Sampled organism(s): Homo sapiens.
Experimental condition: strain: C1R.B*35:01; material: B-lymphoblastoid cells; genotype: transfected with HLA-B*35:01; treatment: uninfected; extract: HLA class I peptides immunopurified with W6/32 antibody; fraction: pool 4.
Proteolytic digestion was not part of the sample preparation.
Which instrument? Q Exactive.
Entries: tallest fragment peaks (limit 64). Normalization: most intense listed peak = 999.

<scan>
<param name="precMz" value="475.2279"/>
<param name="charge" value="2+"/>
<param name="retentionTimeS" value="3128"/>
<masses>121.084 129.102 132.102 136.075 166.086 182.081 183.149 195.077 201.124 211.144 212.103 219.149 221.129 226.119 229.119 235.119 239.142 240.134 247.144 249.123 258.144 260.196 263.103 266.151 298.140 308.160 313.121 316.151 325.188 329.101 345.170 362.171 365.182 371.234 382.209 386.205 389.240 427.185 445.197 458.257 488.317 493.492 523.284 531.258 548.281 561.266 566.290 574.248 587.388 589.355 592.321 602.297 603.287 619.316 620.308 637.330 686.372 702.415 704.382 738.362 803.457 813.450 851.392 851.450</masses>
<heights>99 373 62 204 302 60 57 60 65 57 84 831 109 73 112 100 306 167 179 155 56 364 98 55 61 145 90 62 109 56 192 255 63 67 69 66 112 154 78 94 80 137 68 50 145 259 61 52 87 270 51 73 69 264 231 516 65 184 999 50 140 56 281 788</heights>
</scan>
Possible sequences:
1. NPLGPSAM(+15.99)F, confident, 99%
Modifications: oxidation on M8; Formula: C42H64N10O13S; Mass error: +3.9 ppm; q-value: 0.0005; Residues the ladder does not order: N1-P2, P5-S6
Matched peaks: 166.086: y1 | 313.121: y2 | 212.103: b2 | 325.188: b3 | 382.209: b4 | 566.290: b6 | 637.330: b7 | 249.123: y2-CH4SO | 561.266: y6-CH4SO | 195.077: b2-NH3 | 308.160: b3-NH3 | 365.182: b4-NH3 | 548.281: b6-H2O | 619.316: b7-H2O | 620.308: b7-NH3 | 523.284: int. PLGPSA